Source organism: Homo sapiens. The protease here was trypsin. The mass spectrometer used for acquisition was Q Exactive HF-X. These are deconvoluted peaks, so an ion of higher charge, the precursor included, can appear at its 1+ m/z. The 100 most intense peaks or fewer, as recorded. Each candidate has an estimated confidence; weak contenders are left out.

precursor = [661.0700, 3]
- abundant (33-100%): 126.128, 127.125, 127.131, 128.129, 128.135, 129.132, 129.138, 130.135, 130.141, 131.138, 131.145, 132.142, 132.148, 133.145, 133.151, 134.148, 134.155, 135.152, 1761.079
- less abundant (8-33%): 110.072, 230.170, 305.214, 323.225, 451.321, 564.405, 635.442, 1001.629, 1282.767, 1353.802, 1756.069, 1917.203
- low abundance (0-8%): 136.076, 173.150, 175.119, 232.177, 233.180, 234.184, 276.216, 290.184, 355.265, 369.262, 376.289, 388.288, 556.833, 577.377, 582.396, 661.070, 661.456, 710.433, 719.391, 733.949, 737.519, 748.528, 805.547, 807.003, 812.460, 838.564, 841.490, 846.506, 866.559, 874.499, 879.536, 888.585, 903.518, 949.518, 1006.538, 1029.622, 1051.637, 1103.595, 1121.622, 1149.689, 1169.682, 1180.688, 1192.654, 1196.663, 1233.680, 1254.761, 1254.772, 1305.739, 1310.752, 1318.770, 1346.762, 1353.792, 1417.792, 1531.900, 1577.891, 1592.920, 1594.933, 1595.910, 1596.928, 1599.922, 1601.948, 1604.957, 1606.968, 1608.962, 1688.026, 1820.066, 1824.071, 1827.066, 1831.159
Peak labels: y1 +K(tmtpro) at 451.321, y2 +I at 564.405, y3 +A at 635.442, y4 +L at 748.528, y5 +G at 805.547, b1 +(tmtpro)-K(tmtpro) at 737.519, b1++ at 369.262, b2 +E at 866.559, b3 +Y at 1029.622, b5 +M(ox)G at 1233.680, b6 +L at 1346.762, b7 +A at 1417.792, y6-CH4SO at 888.585, y8-CH4SO at 1180.688, b5-CH4SO at 1169.682, b6-CH4SO at 1282.767, b7-CH4SO at 1353.802, a2 at 838.564, a3 at 1001.629, a6 at 1318.770, precursor+++ at 661.070, imm(Y) at 136.076, tag ion at 305.214, tag reporter at 126.128, tag reporter at 127.125, tag reporter at 127.131, tag reporter at 128.129, tag reporter at 128.135, tag reporter at 129.132, tag reporter at 129.138, tag reporter at 130.135, tag reporter at 130.141, tag reporter at 131.138, tag reporter at 131.145, tag reporter at 132.142, tag reporter at 132.148, tag reporter at 133.145, tag reporter at 133.151, tag reporter at 134.148, tag reporter at 134.155, tag reporter at 135.152
Possible sequences:
* (tmtpro)-K(tmtpro)EYM(ox)GLAIK(tmtpro) | 99%
Molecular formula: C72[13C]21H156N14[15N]6O23S | Intensity explained: 82% | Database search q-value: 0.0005 | From protein: Laminin subunit alpha-4 (LAMA4, Q16363) | Position in protein: 892-900 | Organism: Homo sapiens